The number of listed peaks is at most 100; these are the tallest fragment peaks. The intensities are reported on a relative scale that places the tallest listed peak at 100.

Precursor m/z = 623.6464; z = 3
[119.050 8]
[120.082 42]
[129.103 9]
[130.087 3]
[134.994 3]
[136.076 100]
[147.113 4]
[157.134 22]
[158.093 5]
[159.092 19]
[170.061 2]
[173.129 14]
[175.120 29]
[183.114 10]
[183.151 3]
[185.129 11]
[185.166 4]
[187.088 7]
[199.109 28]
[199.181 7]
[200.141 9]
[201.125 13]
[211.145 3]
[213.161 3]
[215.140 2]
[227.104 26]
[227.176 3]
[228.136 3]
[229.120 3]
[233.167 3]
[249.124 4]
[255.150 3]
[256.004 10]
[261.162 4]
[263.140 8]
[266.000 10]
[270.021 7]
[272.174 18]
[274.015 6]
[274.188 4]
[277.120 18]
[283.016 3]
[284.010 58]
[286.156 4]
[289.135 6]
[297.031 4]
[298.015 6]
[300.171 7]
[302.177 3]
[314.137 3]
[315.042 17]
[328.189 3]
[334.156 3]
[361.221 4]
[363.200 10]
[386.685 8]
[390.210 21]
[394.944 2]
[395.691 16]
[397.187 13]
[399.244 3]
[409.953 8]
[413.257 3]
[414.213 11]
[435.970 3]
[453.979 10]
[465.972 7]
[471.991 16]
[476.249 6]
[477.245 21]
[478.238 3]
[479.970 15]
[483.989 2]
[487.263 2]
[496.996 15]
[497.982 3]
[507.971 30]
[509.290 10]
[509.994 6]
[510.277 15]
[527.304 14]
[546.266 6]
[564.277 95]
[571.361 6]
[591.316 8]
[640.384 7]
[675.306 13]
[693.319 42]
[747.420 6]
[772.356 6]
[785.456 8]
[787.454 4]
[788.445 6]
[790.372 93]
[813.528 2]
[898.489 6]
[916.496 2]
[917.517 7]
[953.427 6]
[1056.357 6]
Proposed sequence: QVWLIFEYPESSGSAR
How sure: 0.99
Modified residues: none; Calculated mass: 1867.9105 Da; Precursor error: +3.7 ppm; Cleavages seen: 12 of 15; Source protein: Potassium voltage-gated channel subfamily A member 5 (KCNA5, P22460); Taxon: Homo sapiens; Observed mass: 1867.917 Da
What each peak is: 175.120 -> y1 | 390.210 -> y4 | 477.245 -> y5 | 564.277 -> y6 | 693.319 -> y7 | 790.372 -> y8 | 395.691 -> y8^2 | 953.427 -> y9 | 228.136 -> b2 | 414.213 -> b3 | 527.304 -> b4 | 640.384 -> b5 | 787.454 -> b6 | 916.496 -> b7 | 158.093 -> y1-NH3 | 546.266 -> y6-H2O | 675.306 -> y7-H2O | 772.356 -> y8-H2O | 386.685 -> y8-H2O^2 | 397.187 -> b3-NH3 | 509.290 -> b4-H2O | 510.277 -> b4-NH3 | 898.489 -> b7-H2O | 200.141 -> a2 | 199.109 -> internal PE-CO | 199.181 -> internal LI-CO | 227.104 -> internal PE | 227.176 -> internal LI | 233.167 -> internal IF-CO | 249.124 -> internal FE-CO | 261.162 -> internal IF | 272.174 -> internal WL-CO | 277.120 -> internal FE | 286.156 -> internal VW | 300.171 -> internal WL | 314.137 -> internal PES | 399.244 -> internal VWL | 413.257 -> internal WLI | 120.082 -> Imm-F | 136.076 -> Imm-Y | 159.092 -> Imm-W

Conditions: Species of origin: Homo sapiens. Digest: trypsin. Fragmentation | HCD.